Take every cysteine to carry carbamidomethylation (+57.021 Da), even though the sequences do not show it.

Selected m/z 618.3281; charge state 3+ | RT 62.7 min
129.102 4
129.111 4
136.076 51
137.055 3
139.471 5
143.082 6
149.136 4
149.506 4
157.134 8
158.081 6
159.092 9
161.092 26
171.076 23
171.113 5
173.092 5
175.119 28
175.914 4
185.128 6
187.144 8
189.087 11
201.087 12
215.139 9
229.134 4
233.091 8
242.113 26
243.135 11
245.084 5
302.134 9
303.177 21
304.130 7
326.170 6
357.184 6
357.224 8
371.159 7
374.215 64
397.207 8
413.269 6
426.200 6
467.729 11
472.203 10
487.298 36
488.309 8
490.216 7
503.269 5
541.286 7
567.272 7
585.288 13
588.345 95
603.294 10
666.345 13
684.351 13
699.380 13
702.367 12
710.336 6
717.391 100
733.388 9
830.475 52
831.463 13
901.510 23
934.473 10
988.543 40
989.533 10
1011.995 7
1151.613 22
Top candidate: STAETIVYSALETLAQR 99%
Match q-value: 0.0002
Precursor neutral mass: 1851.962 Da
Annotated peaks: y6 at 717.391, y5 at 588.345, y3 at 374.215, y7 at 830.475, Y immonium at 136.076, y9 at 988.543, y4 at 487.298, y1 at 175.119, b3-H2O at 242.113, a2 at 161.092, b2-H2O at 171.076, y8 at 901.510, y10 at 1151.613, y2 at 303.177, b6-H2O at 585.288, y6-H2O at 699.380, b7-H2O at 684.351, b7 at 702.367, int(AE) at 201.087, b2 at 189.087, int(LE) at 243.135, b6 at 603.294, b5-H2O at 472.203, int(TAE) at 302.134, int(TI) at 215.139, int(AL-CO) at 157.134, int(TI-CO) at 187.144, b5 at 490.216, b4-H2O at 371.159, y3-NH3 at 357.184, int(AL) at 185.128, int(TA) at 173.092

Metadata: Experimental condition: method: data-dependent acquisition. Cleaved with trypsin. Fragmentation mode: HCD.